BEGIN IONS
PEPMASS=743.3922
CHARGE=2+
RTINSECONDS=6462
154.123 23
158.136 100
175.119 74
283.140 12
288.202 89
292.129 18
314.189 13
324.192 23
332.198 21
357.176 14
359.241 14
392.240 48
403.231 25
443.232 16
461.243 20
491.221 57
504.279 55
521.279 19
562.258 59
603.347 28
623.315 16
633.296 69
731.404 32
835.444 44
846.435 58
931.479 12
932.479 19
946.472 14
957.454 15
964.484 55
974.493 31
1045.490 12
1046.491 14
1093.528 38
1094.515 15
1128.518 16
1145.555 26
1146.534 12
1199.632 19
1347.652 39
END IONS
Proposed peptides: {"QLVGNQDQVTDLR": "99%"}
Modifications: none
Explained intensity: 40%
Source protein: U3 small nucleolar RNA-associated protein 13 C-terminal domain-containing protein (CHLRE_07g344050v5, A0A2K3DKU8)
Residues whose order the peaks leave open: Q1-V3, G4-N5
Assigned peaks:
* 175.12 = y1
* 288.20 = y2
* 324.19 = b3-NH3
* 403.23 = y3
* 504.28 = y4
* 603.35 = y5
* 623.32 = b6-NH3
* 731.40 = y6
* 846.44 = y7
* 964.48 = b9-H2O
* 974.49 = y8
* 1145.56 = y10

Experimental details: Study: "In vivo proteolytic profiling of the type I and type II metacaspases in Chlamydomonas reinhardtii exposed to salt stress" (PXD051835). Species: Chlamydomonas reinhardtii. Conditions of this sample: material: cells; extract: N-terminal peptides enriched by strong cation exchange; mix: wild type (light label) and metacaspase mutant (heavy label). Cleaved with trypsin. Instrument used: Q Exactive HF. Fragmentation used: HCD.